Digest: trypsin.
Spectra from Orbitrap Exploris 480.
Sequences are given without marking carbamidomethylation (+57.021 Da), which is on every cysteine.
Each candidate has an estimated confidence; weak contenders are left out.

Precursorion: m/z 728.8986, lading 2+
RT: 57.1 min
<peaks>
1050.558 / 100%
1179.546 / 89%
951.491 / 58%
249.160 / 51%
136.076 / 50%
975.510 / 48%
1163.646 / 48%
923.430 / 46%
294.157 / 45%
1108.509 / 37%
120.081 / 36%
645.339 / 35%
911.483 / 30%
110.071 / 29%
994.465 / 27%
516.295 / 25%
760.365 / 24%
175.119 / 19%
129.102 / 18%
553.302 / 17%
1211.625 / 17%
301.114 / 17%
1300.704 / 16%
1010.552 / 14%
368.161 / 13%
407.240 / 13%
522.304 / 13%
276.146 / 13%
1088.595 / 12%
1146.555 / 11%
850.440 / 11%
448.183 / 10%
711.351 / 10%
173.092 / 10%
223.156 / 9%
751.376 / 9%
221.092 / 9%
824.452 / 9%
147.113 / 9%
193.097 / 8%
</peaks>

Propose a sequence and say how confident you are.
GVHIVTVNDYLAR - 99%

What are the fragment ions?
| m/z | ion |
|---|---|
| 1050.558 | y9 |
| 951.491 | y8 |
| 136.076 | Y immonium |
| 1163.646 | y10 |
| 294.157 | b3 |
| 110.071 | H immonium |
| 175.119 | y1 |
| 129.102 | a2 |
| 1300.704 | y11 |
| 407.240 | b4 |
| 522.304 | y4 |
| 276.146 | b3-H2O |
| 850.440 | y7 |
| 751.376 | y6 |

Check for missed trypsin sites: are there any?
None present.

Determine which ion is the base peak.
The ion observed at m/z 1050.558 is y9. It represents the last 9 residues (VTVNDYLAR), charge 1+.

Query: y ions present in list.
y1, y4, y6, y7, y8, y9, y10 and y11.